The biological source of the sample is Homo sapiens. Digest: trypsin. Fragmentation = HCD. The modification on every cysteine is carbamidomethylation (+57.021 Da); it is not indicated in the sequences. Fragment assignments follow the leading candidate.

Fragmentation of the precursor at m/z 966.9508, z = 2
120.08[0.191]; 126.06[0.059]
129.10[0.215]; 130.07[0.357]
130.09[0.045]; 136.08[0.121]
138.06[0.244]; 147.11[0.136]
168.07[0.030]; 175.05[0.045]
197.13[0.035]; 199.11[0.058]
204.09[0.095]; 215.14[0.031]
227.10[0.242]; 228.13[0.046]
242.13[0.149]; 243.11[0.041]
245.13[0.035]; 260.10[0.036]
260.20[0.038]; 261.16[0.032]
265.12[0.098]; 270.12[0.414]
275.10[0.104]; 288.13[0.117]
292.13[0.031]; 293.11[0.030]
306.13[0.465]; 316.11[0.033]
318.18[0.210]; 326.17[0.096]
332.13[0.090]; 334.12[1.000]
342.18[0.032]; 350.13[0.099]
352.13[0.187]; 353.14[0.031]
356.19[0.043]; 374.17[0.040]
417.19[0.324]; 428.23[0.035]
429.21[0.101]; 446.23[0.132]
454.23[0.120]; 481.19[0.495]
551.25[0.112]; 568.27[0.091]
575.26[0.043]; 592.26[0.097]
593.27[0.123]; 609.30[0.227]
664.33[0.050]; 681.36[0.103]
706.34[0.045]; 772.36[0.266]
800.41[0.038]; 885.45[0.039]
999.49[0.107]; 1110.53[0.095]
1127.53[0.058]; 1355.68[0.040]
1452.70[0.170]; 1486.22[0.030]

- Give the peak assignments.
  [(147.11, "y1 +K"), (261.16, "y2 +N"), (318.18, "y3 +G"), (446.23, "y4 +Q"), (609.30, "y5 +Y"), (772.36, "y6 +Y"), (885.45, "y7 +I"), (999.49, "y8 +N"), (1452.70, "y12"), (334.12, "b2 +M[Oxidation]W"), (481.19, "b3 +F"), (129.10, "y1-18"), (130.09, "y1-17"), (428.23, "y4-18"), (429.21, "y4-17"), (592.26, "y5-17"), (1110.53, "y9-17"), (270.12, "b2-64"), (316.11, "b2-18"), (417.19, "b3-64"), (306.13, "a2"), (199.11, "int. PE-28"), (227.10, "int. PE"), (228.13, "int. VQ"), (243.11, "int. QN"), (245.13, "int. FP"), (292.13, "int. YQ"), (326.17, "int. PEV"), (342.18, "int. VQN"), (356.19, "int. QNI"), (374.17, "int. FPE"), (454.23, "int. PEVQ"), (568.27, "int. IYYQ"), (681.36, "int. PEVQNI"), (120.08, "imm F"), (136.08, "imm Y")]

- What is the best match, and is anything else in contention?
  M[Oxidation]WFPEVQNIYYQGNK, probability 0.99

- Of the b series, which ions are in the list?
  b2 and b3.

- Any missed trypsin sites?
  It has none.